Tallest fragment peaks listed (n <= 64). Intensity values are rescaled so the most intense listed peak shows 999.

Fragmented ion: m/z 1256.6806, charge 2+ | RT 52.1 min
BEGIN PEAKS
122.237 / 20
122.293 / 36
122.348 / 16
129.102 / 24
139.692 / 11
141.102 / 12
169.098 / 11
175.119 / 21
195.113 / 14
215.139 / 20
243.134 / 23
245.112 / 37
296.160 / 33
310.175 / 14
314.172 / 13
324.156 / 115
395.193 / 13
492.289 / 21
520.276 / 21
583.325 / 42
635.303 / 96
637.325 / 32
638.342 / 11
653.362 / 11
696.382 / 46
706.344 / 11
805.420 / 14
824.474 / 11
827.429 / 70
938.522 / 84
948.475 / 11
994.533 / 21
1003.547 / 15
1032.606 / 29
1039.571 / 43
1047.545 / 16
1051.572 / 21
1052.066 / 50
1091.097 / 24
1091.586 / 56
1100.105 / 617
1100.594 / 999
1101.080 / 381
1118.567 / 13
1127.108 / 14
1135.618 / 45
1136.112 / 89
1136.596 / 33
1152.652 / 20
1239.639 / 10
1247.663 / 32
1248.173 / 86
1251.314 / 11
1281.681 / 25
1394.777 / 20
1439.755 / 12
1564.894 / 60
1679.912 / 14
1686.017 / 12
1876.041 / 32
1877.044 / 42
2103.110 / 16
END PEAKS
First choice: ELAPPEPVDGLLEITNKGFGFLR - near certain, 99%
Mods: none; Precursor mass error: +3.7 ppm; Share of listed intensity explained: 50%; Source protein: Transcription termination factor Rho (rho, B2UQ10); Residues: 287-309; Species: Akkermansia muciniphila; Precursor neutral mass: 2511.347 Da; Order not shown by the fragments: E1-L2, P5-E6, P7-V8, G10-L11, G18-F19, G20-L22
Peaks accounted for: 175.12: y1 +R, 492.29: y4 +GFL, 696.38: y6 +GF, 824.47: y7 +K, 938.52: y8 +N, 1039.57: y9 +T, 1152.65: y10 +I, 1281.68: y11 +E, 1394.78: y12 +L, 1564.89: y14 +GL, 1679.91: y15 +D, 1876.04: y17 +PV, 1051.57: y19++ +PE, 1100.11: y20++ +P, 1135.62: y21++ +A, 243.13: b2 +EL, 314.17: b3 +A, 637.33: b6 +PPE, 948.48: b9 +PVD, 1118.57: b11 +GL, 994.53: y18-NH3++, 1091.10: y20-H2O++, 1091.59: y20-NH3++, 1127.11: y21-NH3++, 296.16: b3-H2O, 215.14: a2, 1247.66: prec-H2O++, 1248.17: prec-NH3++, 324.16: internal PPE, 395.19: internal APPE, 520.28: internal PPEPV, 635.30: internal PPEPVD, 1052.07: y19++ isotope, 1136.11: y21++ isotope, 1877.04: y17 isotope

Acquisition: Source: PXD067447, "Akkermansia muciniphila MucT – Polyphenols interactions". Biological source: Akkermansia muciniphila ATCC BAA-835. Conditions of this sample: strain: MucT (ATCC BAA-835); material: cells; medium: basal medium; treatment: vehicle control; time: 12 h. Digest: trypsin. Instrument: Orbitrap Exploris 480 (fragmentation by HCD).